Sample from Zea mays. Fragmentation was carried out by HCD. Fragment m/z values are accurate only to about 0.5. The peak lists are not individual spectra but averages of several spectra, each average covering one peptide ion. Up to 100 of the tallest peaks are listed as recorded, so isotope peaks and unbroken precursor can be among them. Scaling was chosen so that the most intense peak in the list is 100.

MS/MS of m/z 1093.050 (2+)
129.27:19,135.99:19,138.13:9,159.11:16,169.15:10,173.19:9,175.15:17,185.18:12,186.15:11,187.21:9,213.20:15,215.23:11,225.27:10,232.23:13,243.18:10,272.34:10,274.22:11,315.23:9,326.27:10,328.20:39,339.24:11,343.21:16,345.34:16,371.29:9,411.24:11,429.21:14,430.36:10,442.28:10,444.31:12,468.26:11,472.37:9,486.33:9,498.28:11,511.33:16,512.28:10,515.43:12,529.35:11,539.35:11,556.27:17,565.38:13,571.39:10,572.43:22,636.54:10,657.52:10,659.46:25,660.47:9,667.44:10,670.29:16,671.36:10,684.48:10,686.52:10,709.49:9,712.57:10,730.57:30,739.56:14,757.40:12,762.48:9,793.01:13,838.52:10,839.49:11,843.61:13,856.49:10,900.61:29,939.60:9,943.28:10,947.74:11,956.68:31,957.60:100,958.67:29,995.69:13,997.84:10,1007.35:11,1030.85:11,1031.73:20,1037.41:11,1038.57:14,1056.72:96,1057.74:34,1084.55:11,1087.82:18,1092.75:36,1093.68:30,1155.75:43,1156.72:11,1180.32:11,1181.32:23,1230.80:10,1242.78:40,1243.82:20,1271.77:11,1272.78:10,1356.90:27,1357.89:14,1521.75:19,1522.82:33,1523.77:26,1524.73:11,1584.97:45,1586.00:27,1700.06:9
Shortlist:
- ATTPDDPMNSVVGGLASGAVLGR (confident)
Mods: none
Molecular formula: C91H153N27O33S
Calculated mass: 2184.0845 Da
Backbone bonds with an ion: 20 of 22
Order not shown by the fragments: A1-T2, P7-M8
What each peak is: y11 at 957.60 | y12 at 1056.72 | y17 at 1584.97 | y13 at 1155.75 | y14 at 1242.78 | y12 13C at 1057.74 | y20++ at 956.68 | y8 at 730.57 | y11 13C at 958.67 | y10 at 900.61 | y15 at 1356.90 | y17 13C at 1586.00 | y7 at 659.46 | y6 at 572.43 | y14 13C at 1243.82 | y1 at 175.15 | y3 at 345.34 | a4 at 343.21 | y15 13C at 1357.89 | y9 at 843.61 | y2 at 232.23 | y17++ at 793.01 | y5 at 515.43 | y4 at 444.31 | b3 at 274.22 | y13 13C at 1156.72 | b5-H2O at 468.26 | y2-NH3 at 215.23 | y18 at 1700.06 | y11-H2O at 939.60 | b2 at 173.19 | y7 13C at 660.47 | b5 at 486.33 | b4 at 371.29